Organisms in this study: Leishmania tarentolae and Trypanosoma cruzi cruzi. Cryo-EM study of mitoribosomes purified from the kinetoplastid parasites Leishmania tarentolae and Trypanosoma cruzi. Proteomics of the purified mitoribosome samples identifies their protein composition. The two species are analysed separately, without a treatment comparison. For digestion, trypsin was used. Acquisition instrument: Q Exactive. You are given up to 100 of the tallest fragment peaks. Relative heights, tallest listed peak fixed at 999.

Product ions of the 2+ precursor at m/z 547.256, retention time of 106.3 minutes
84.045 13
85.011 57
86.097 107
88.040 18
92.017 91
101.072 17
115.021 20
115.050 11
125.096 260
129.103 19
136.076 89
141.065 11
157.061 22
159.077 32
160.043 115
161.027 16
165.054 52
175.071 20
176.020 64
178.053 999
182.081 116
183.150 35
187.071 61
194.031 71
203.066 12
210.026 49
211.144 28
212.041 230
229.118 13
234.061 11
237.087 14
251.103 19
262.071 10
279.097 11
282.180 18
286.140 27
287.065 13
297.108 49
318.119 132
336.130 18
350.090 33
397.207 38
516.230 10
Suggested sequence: DAVETPIADY [0.99]
Chemical formula: C48H72N10O19; Calculated monoisotopic mass: 1092.4975 Da; Intensity explained: 17%; Cleavages seen: 5 of 9; Source protein: Uncharacterized protein (LtaPh_2702300, A0A640KIW7); Position in protein: 178-187; Organism: Leishmania tarentolae; Precursor neutral mass: 1092.497 Da
Fragment assignments: 84.045 -> Imm-E-H2O, 86.097 -> Imm-L/I, 88.040 -> a1, 136.076 -> Imm-Y, 159.077 -> a2, 182.081 -> y1, 187.071 -> b2, 279.097 -> y2-H2O, 286.140 -> b3, 297.108 -> y2, 516.230 -> b5